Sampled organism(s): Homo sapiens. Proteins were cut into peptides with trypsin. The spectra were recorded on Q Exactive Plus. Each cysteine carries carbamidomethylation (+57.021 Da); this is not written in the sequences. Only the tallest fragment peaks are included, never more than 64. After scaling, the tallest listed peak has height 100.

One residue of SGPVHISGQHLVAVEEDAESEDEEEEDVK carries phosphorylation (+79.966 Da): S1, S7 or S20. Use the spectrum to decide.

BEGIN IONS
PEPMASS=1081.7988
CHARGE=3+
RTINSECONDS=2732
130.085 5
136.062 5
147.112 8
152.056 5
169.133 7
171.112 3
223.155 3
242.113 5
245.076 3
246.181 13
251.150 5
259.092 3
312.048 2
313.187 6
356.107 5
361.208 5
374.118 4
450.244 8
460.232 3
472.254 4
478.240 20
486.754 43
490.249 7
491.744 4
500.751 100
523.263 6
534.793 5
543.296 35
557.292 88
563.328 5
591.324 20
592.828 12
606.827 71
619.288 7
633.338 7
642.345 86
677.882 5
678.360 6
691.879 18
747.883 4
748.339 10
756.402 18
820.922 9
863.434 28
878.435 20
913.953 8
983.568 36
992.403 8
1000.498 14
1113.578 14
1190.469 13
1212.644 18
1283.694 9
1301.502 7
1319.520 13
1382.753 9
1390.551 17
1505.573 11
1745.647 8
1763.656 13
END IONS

b10(2+) at 500.751, b11(2+) at 557.292 and b13(2+) at 642.345 can be matched with the modification on S20, but not with it on S7. The modification must be on S20, not on S1, to fit b10(2+) at 500.751, b11(2+) at 557.292 and b13(2+) at 642.345. The residue carrying it is S20: SGPVHISGQHLVAVEEDAES[Phospho]EDEEEEDVK.

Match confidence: 99%
Assignments: y1-17 at 130.085; y1 at 147.112; int VA at 171.112; int HI-28 at 223.155; b3 at 242.113; int ED at 245.076; y2 at 246.181; int HI at 251.150; int EE at 259.092; int EED-18 at 356.107; y3 at 361.208; int EED at 374.118; a5 at 450.244; b5-18 at 460.232; b5 at 478.240; y4 at 490.249; b10-18(2+) at 491.744; b10(2+) at 500.751; b11(2+) at 557.292; a6 at 563.328; b6 at 591.324; b12(2+) at 606.827; y5 at 619.288; b13-18(2+) at 633.338; b13(2+) at 642.345; b7 at 678.360; b14(2+) at 691.879; b15-17(2+) at 747.883; y6 at 748.339; b15(2+) at 756.402; b16(2+) at 820.922; b9 at 863.434; b17(2+) at 878.435; b18(2+) at 913.953; y8 at 992.403; b10 at 1000.498; b11 at 1113.578; y10-98 at 1190.469; b12 at 1212.644; b13 at 1283.694; y11-98 at 1319.520; b14 at 1382.753; y12-98 at 1390.551; y13-98 at 1505.573; y15-98 at 1763.656